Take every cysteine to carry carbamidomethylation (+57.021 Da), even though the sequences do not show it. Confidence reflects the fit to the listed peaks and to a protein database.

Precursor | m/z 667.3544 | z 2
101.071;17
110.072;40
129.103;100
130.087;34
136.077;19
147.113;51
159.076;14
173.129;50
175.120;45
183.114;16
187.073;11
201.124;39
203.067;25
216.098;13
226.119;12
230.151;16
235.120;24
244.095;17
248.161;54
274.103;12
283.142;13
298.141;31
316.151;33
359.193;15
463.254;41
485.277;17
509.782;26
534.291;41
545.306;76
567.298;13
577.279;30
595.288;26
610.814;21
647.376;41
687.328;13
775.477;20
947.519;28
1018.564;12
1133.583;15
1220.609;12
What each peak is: y1 +K at 147.11 | y2 +T at 248.16 | y4 +SQ at 463.25 | y5 +A at 534.29 | y6 +I at 647.38 | y7 +K at 775.48 | y9 +GD at 947.52 | y10 +A at 1018.56 | y10++ at 509.78 | y11 +D at 1133.58 | y11++ at 567.30 | y12 +S at 1220.61 | y12++ at 610.81 | b2 +LS at 201.12 | b3 +D at 316.15 | b7 at 687.33 | y1-H2O at 129.10 | y1-NH3 at 130.09 | y2-H2O at 230.15 | y3-NH3 at 359.19 | b2-H2O at 183.11 | b3-H2O at 298.14 | a2 at 173.13 | int(AS) at 159.08 | int(DA) at 187.07 | int(SD) at 203.07 | int(SQ) at 216.10 | int(DAG) at 244.10 | int(SDA) at 274.10 | immonium Q at 101.07
First choice: LSDAGDKIASQTK (confidence 0.99)
Modified residues: none; Chemical formula: C55H96N16O22; Explained intensity: 73%; Backbone bonds with an ion: 10 of 12; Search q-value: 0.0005; Residues the ladder does not order: G5-D6, S10-Q11

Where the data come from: The protease used was trypsin. Precursors were fragmented using HCD; instrument: LTQ Orbitrap Elite.